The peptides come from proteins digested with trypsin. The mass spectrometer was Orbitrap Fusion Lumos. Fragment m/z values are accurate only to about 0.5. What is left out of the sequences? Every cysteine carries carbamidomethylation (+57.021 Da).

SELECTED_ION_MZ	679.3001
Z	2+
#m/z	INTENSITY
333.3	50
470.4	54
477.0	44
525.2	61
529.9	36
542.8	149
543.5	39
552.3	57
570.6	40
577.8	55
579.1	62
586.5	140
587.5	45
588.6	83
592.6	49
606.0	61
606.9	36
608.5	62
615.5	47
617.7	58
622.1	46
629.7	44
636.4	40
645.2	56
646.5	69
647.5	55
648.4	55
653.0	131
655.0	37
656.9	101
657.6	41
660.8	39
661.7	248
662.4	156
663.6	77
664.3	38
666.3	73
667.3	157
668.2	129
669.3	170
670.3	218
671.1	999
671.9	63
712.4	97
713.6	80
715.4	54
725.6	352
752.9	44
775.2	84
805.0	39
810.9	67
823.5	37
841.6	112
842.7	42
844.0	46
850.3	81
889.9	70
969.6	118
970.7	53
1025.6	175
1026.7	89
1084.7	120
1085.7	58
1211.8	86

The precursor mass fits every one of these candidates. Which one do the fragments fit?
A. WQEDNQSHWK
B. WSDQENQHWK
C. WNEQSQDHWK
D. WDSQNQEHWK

Choice B (WSDQENQHWK).

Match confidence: near certain, 99%
Ions assigned:
mz,ion
333.3,y2
470.4,y3
542.8,y8++
586.5,y9++
646.5,b5
670.3,precursor-H2O++
712.4,y5
823.5,y6-H2O
841.6,y6
842.7,y6 13C
969.6,y7
970.7,y7 13C
1025.6,b8
1026.7,b8 13C
1084.7,y8
1085.7,y8 13C
1211.8,b9